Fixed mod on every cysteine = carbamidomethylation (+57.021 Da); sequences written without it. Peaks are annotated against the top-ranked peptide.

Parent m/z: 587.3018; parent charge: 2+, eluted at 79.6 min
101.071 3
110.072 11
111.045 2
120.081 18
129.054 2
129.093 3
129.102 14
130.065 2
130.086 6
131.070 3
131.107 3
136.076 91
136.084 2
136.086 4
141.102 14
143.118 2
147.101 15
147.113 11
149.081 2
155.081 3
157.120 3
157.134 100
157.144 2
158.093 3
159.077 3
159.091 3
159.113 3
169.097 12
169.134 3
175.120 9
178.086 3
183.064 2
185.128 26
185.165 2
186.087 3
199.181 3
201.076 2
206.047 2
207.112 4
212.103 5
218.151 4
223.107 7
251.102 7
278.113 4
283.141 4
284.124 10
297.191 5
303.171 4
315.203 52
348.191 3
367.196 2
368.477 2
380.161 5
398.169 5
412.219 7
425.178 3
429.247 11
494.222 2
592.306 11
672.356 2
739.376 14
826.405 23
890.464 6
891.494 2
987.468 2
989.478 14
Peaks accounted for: y1 = 147.113, y2 = 218.151, y3 = 315.203, y4 = 429.247, y5 = 592.306, y6 = 739.376, y7 = 826.405, y8 = 989.478, b2 = 185.128, b3 = 348.191, y1-H2O = 129.102, y1-NH3 = 130.086, y3-H2O = 297.191, y4-NH3 = 412.219, a2 = 157.134, int(PA-CO) = 141.102, int(PA) = 169.097, int(NP) = 212.103, int(YS-CO) = 223.107, int(YS) = 251.102, int(YN) = 278.113, int(NPA) = 283.141, int(YSF-H2O) = 380.161, int(YSF) = 398.169, Imm-F = 120.081, Imm-Y = 136.076
Ranking:
1) AIYSFYNPAK - very high, 99%
Chemical formula: C57H80N12O15 | Calculated mass: 1172.5866 Da | Cleavages seen: 8 of 9 | Measured neutral mass: 1172.589 Da | Order not fixed by the main ion series: A1-I2

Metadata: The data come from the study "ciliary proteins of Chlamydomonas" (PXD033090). The analysed material came from Chlamydomonas reinhardtii. Experimental condition: strain: 21gr (CC-1690, mt+); genotype: wild type; material: cilia. The peptides come from proteins digested with trypsin. The peptide ions were fragmented by HCD; the mass spectrometer was Q Exactive HF.